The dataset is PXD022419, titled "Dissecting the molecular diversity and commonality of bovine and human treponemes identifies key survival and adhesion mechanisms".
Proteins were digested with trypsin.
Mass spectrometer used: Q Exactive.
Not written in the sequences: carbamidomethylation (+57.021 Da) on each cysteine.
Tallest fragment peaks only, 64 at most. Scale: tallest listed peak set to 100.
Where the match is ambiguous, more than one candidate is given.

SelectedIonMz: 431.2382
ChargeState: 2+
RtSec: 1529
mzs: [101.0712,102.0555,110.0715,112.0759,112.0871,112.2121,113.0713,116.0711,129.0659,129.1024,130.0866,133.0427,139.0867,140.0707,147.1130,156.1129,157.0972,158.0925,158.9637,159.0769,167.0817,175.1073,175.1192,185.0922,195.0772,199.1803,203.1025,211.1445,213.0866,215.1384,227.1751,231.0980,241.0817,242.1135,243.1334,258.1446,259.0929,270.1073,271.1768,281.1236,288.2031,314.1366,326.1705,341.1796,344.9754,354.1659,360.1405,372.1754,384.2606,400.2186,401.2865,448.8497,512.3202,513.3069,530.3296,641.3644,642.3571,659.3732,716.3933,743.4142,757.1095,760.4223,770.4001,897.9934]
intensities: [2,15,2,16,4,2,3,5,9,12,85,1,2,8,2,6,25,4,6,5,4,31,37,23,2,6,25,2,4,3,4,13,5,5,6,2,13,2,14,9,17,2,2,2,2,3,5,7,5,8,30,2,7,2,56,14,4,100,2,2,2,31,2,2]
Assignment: TTEELIR (confidence 85%); else TTEEIIR (confidence 10%)
The sequence fits with Ile and with Leu.
Mods: none; Molecular formula: C36H64N10O14; Theoretical neutral mass: 860.4603 Da; Precursor error: +1.7 ppm; Precursor neutral mass: 860.462 Da
Labelled peaks, assuming the first: 102.0555 -> immonium E | 112.0871 -> immonium R-NH3 | 158.0925 -> y1-NH3+ | 175.1073 -> a2+ | 175.1192 -> y1+ | 185.0922 -> b2-H2O+ | 199.1803 -> int. LI-CO | 203.1025 -> b2+ | 213.0866 -> int. TE-H2O | 215.1384 -> int. EL-CO | 227.1751 -> int. LI | 231.0980 -> int. TE | 241.0817 -> int. EE-H2O | 243.1334 -> int. EL | 259.0929 -> int. EE | 271.1768 -> y2-NH3+ | 288.2031 -> y2+ | 314.1366 -> b3-H2O+ | 354.1659 -> int. EEL-H2O | 360.1405 -> int. TEE | 372.1754 -> int. EEL | 384.2606 -> y3-NH3+ | 401.2865 -> y3+ | 512.3202 -> y4-H2O+ | 513.3069 -> y4-NH3+ | 530.3296 -> y4+ | 641.3644 -> y5-H2O+ | 659.3732 -> y5+ | 760.4223 -> y6+